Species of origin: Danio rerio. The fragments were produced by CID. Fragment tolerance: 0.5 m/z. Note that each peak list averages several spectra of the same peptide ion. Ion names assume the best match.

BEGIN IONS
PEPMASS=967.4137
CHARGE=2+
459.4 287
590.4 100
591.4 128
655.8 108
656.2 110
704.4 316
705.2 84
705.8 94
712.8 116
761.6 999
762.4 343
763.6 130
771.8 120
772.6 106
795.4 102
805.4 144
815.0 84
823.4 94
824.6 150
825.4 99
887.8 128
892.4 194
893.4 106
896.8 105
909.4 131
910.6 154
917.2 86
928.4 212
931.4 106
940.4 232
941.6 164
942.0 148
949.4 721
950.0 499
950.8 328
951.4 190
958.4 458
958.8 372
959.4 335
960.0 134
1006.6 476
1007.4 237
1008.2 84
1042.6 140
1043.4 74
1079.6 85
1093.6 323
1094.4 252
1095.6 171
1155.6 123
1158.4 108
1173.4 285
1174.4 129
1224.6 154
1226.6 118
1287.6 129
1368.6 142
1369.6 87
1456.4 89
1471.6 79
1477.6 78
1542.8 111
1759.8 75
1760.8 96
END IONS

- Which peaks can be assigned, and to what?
  761.6 = y9, 949.4 = y11, 1006.6 = y12, 958.4 = prec-18(2+), 762.4 = y9 M+1, 1093.6 = y13, 704.4 = y8, 459.4 = y5, 1173.4 = b12, 1094.4 = y13 M+1, 1007.4 = y12 M+1, 928.4 = b9, 892.4 = y10, 910.6 = b9-18, 1224.6 = y14, 1368.6 = y16, 1042.6 = b11, 1287.6 = b14, 1174.4 = b12 M+1, 1155.6 = b12-18, 771.8 = y18(2+), 1542.8 = y18, 893.4 = y10 M+1, 590.4 = y6, 1760.8 = b20 M+1, 823.4 = b8-18, 1369.6 = y16 M+1, 1759.8 = b20, 1043.4 = b11 M+1

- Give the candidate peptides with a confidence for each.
  (+42.01)-TFTSSGSMSGGMGGGMGGGIR
Assignment confidence: very high, 99%
Other contenders: n/a

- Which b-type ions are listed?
  b9, b11, b12, b14 and b20.